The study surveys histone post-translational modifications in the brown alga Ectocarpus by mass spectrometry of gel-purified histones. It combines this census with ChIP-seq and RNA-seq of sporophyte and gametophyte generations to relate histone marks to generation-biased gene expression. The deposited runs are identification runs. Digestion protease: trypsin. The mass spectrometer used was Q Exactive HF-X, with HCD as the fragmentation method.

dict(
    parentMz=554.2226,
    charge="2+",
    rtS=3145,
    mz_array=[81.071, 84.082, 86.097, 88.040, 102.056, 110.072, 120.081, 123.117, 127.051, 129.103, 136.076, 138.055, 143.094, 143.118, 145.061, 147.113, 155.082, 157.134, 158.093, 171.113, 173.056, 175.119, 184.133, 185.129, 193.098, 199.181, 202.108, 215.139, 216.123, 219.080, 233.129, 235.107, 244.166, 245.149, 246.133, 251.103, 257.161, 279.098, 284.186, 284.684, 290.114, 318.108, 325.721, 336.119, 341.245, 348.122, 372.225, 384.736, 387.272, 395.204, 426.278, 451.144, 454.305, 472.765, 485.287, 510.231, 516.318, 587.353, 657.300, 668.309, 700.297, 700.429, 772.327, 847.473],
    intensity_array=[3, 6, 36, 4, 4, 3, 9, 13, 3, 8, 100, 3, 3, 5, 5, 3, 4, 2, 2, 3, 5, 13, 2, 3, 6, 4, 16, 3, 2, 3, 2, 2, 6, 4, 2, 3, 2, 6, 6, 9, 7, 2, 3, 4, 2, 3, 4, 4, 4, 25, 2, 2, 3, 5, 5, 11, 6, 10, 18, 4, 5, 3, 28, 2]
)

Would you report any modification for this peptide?
No reportable modification.

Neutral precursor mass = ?
The value is 1106.431 Da, the product of (m/z − 1.00728) and 2.

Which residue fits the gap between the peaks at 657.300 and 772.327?
The two peaks differ by 115.027; this matches aspartate (D), residue mass 115.027.

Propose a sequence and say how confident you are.
DGYDFDGYR
Confidence: 0.99

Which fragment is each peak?
m/z 175.119: y1
m/z 395.204: y3
m/z 510.231: y4
m/z 657.300: y5
m/z 772.327: y6
m/z 173.056: b2
m/z 336.119: b3
m/z 451.144: b4
m/z 158.093: y1-NH3
m/z 318.108: b3-H2O
m/z 88.040: a1
m/z 145.061: a2
m/z 251.103: internal YD-CO
m/z 279.098: internal YD
m/z 120.081: Imm-F
m/z 136.076: Imm-Y

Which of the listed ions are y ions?
y1, y3, y4, y5 and y6.

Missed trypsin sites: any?
Zero.

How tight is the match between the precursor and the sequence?
With a calculated m/z of 554.2225, the error comes to +0.1 ppm.